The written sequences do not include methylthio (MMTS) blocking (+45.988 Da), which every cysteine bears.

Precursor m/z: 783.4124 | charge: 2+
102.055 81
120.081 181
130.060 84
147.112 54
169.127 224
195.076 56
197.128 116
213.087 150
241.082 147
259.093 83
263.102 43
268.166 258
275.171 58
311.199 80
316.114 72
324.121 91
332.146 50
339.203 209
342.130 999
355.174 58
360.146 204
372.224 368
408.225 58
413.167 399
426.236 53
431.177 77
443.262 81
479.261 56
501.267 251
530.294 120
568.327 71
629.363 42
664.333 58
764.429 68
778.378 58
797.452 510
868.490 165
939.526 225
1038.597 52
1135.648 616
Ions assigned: b(3)-H2O = 342.130; y(13) = 1135.648; y(9) = 797.452; b(4)-H2O = 413.167; y(4) = 372.224; internal APV = 268.166; y(11) = 939.526; internal APVA = 339.203; y(10) = 868.490; b(2)-H2O = 241.082; y(6) = 530.294; internal PV = 197.128; b(2) = 259.093; y(5) = 443.262; a(1) = 102.055; b(4) = 431.177; y(13)²⁺ = 568.327; y(3) = 275.171; y(1) = 147.112; y(5)-NH3 = 426.236; y(12) = 1038.597; a(3) = 332.146; y(7) = 629.363
Suggested sequence: (+42.01)-SETAPVAAPAVSAPGAK
Est. probability: 0.99
Mass error: +0.4 ppm
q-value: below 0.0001
Protein match: Histone H1 (P09987)
Taxon: Gallus gallus
Precursor neutral mass: 1564.810 Da
Stretches of unproven order: S1-E2, T3-A4, P9-A10, G15-A16

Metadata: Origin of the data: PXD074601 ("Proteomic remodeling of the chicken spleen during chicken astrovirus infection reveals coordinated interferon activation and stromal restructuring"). This sample is of Gallus gallus origin. Recorded for this sample: strain: specific-pathogen-free White Leghorn; material: spleen; time: 4 days post-infection. Protein digestion was performed with trypsin. For these measurements the instrument was Q Exactive.